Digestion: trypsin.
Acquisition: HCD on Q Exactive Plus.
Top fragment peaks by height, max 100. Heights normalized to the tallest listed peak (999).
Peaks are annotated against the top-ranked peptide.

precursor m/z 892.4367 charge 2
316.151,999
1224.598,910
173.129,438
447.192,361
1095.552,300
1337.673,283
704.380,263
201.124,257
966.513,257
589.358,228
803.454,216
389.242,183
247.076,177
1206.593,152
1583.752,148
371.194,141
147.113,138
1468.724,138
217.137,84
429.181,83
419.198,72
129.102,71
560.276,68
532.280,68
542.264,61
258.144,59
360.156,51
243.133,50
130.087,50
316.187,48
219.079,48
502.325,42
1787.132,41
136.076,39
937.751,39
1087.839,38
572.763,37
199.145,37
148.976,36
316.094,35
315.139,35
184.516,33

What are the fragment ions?
147.11 → y1
389.24 → y3
502.33 → y4
589.36 → y5
704.38 → y6
803.45 → y7
966.51 → y8
1095.55 → y9
1224.60 → y10
1337.67 → y11
1468.72 → y12
1583.75 → y13
201.12 → b2
316.15 → b3
447.19 → b4
560.28 → b5
129.10 → y1-H2O
130.09 → y1-NH3
258.14 → y2-H2O
1206.59 → y10-H2O
429.18 → b4-H2O
542.26 → b5-H2O
173.13 → a2
419.20 → a4
532.28 → a5
219.08 → int. DM-CO
243.13 → int. IE
247.08 → int. DM
360.16 → int. LDM
136.08 → Y immonium

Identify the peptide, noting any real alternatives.
SLDMIEEYVDSILEK
Confidence: secure